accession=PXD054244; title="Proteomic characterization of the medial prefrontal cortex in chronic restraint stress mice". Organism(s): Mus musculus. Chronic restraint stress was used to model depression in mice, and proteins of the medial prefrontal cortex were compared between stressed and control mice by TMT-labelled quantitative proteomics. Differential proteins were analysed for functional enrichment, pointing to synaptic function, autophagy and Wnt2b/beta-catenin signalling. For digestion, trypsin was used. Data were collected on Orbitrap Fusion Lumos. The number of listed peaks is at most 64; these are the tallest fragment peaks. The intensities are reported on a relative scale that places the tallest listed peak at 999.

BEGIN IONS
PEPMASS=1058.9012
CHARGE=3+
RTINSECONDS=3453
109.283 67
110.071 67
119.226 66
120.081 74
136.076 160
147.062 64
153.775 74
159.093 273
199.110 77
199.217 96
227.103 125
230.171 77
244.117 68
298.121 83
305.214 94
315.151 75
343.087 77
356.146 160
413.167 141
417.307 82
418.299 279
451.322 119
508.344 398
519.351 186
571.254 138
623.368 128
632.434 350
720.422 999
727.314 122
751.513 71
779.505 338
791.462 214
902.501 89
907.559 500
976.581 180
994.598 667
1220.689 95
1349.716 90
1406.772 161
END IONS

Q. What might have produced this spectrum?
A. {"(+304.21)-ITLFQSPEEGWQLYTSAQAPDGK(+304.21)": "99%"}

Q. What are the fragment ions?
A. 451.32 y1, 508.34 y2, 623.37 y3, 720.42 y4, 791.46 y5, 418.30 b1, 519.35 b2, 632.43 b3, 779.51 b4, 907.56 b5, 994.60 b6, 1220.69 b8, 1349.72 b9, 1406.77 b10, 902.50 y6-NH3, 976.58 b6-H2O, 751.51 a4, 199.11 int PE-CO, 227.10 int PE, 356.15 int PEE, 413.17 int PEEG, 120.08 imm F, 136.08 imm Y, 159.09 imm W, 305.21 tag ion

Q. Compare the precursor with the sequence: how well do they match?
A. By calculation the m/z is 1058.8916, which means an error of +9.0 ppm.

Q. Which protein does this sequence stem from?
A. Olfactomedin 2 (Olfm2, A0A1L1SV46), residues 45 to 67.

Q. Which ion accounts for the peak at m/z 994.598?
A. The annotation at m/z 994.598 is b6, which stands for the first 6 residues (ITLFQS), charge 1+.